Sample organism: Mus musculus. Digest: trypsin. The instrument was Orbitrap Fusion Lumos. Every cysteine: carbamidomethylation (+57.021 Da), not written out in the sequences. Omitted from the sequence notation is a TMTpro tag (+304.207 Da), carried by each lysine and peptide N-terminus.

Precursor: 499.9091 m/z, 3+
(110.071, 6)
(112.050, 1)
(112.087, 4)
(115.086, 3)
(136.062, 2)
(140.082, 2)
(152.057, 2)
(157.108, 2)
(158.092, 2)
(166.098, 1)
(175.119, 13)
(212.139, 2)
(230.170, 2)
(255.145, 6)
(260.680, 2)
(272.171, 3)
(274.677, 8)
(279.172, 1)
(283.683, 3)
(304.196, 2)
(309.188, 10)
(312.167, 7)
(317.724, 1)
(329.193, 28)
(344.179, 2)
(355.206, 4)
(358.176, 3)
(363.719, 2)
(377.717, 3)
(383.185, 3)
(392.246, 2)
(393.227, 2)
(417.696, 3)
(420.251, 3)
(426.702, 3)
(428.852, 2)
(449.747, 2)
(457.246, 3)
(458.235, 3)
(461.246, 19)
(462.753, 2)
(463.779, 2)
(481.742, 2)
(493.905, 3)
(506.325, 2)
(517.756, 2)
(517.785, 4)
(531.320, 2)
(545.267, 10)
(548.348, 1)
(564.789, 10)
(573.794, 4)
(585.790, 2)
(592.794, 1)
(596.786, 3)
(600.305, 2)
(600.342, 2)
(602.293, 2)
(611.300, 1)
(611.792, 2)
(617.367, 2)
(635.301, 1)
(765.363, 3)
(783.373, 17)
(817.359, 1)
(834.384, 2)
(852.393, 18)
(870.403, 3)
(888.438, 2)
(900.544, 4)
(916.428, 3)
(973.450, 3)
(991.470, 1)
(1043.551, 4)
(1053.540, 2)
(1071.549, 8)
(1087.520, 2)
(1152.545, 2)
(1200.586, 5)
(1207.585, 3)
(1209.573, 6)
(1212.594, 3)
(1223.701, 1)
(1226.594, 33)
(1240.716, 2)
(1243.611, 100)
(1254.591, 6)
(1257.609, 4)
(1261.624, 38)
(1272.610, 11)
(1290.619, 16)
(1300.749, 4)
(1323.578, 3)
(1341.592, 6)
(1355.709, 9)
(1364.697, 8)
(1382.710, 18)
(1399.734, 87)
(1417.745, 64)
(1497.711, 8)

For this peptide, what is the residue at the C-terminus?
R = arginine.

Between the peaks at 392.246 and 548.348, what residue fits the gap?
Gap 156.102: arginine (R), residue mass 156.101.

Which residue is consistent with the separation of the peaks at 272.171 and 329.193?
Gap: 57.022 | Match: glycine (G) | Residue mass: 57.021

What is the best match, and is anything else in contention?
* SRS(+79.97)HTSEGPR (very strong)

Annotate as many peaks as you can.
329.193  y3
783.373  y7
175.119  y1
545.267  y5
564.789  b8-H3PO4++
309.188  b3-H3PO4++
1497.711  precursor
274.677  b2++
1071.549  b7-H3PO4
312.167  y3-NH3
255.145  y2-NH3
110.071  imm(H)
112.087  imm(R-NH3)
458.235  y4
272.171  y2
358.176  b3++
417.696  b4-H2O++
493.905  precursor-H2O+++
765.363  y7-H2O
426.702  b4++
383.185  y7-H2O++
377.717  b4-H3PO4++
392.246  b1
158.092  y1-NH3
157.108  y1-H2O
531.320  b2-NH3
617.367  b3-H3PO4
548.348  b2

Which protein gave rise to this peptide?
Protein NDRG1 (Ndrg1, Q62433), residues 342 to 351.